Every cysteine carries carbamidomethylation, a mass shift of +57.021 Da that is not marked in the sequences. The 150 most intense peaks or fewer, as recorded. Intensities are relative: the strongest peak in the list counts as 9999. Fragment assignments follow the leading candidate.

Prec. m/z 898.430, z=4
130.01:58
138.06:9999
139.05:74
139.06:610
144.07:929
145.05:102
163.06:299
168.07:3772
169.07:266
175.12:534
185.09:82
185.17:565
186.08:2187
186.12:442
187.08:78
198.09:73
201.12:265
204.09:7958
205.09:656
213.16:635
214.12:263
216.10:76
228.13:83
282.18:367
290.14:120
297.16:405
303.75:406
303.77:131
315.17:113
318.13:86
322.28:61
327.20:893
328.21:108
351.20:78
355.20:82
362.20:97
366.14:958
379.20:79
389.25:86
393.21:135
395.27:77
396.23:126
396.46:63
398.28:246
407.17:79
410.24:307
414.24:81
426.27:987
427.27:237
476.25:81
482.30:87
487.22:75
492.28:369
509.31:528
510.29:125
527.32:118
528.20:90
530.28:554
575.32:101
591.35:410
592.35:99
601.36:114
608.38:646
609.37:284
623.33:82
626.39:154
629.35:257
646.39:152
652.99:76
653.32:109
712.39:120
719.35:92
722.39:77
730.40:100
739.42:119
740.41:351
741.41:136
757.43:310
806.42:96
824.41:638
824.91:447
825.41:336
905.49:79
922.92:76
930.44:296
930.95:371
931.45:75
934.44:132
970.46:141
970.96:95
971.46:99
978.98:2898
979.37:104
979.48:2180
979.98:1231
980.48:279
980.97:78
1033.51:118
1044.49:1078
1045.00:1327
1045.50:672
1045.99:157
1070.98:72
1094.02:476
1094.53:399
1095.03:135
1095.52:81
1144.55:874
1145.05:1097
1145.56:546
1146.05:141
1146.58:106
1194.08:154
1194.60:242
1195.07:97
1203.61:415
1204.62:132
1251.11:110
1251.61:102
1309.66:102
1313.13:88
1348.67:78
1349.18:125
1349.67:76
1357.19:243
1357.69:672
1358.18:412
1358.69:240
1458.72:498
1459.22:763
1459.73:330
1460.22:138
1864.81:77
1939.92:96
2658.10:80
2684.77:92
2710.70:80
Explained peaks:
mz,ion
138.06,HexNAc fragment
139.06,HexNAc fragment 13C
144.07,HexNAc fragment
168.07,HexNAc-2H2O
169.07,HexNAc-2H2O 13C
175.12,y1+
185.17,a2+
186.08,HexNAc-H2O
186.12,y3-H2O++
187.08,HexNAc-H2O 13C
201.12,internal VT
204.09,HexNAc
205.09,HexNAc 13C
213.16,b2+
214.12,internal NV
228.13,internal LN
297.16,internal NVT-H2O
315.17,internal NVT
327.20,b3+
328.21,b3+ 13C
366.14,HexHexNAc
398.28,a4+
414.24,internal NVTV
426.27,b4+
427.27,b4+ 13C
509.31,b5-H2O+
510.29,b5-NH3+
527.32,b5+
608.38,b6-H2O+
609.37,b6-NH3+
626.39,b6+
646.39,y6+
739.42,b7-H2O+
740.41,b7-NH3+
741.41,b7-NH3+ 13C
757.43,b7+
824.41,y14++
824.91,y14++ 13C
825.41,y14++ 13C2
930.44,y16++
930.95,y16++ 13C
931.45,y16++ 13C2
970.46,y17-NH3++
970.96,y17-NH3++ 13C
971.46,y17-NH3++ 13C2
978.98,y17++
979.48,y17++ 13C
979.98,y17++ 13C2
980.48,y17++ 13C3
1044.49,y18++
1045.00,y18++ 13C
1045.50,y18++ 13C2
1045.99,y18++ 13C3
1094.02,y19++
1094.53,y19++ 13C
1095.03,y19++ 13C2
1095.52,y19++ 13C3
1144.55,y20++
1145.05,y20++ 13C
1145.56,y20++ 13C2
1146.05,y20++ 13C3
1194.08,y21++
1203.61,y11+
1204.62,y11+ 13C
1251.11,y22++
1251.61,y22++ 13C
1357.19,Y0++
1357.69,Y0++ 13C
1358.18,Y0++ 13C2
1358.69,Y0++ 13C3
1458.72,Y1++
1459.22,Y1++ 13C
1459.73,Y1++ 13C2
1460.22,Y1++ 13C3
Best hit: VLNVTVMPPDQCRPNSVCTGVLTR with an N-glycan of about 876 Da, composition not settled, taking the precursor as the M+1 isotope peak
Confidence: 90%
Close rivals: none
Precursor neutral mass: 3589.691 Da

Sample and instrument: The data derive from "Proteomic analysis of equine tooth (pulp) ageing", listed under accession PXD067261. Source organism: Equus caballus. Experimental condition: material: dental pulp of cheek tooth; extract: guanidine hydrochloride extract. Enzymatic digestion was performed using trypsin. Mass spectrometer: Q Exactive HF.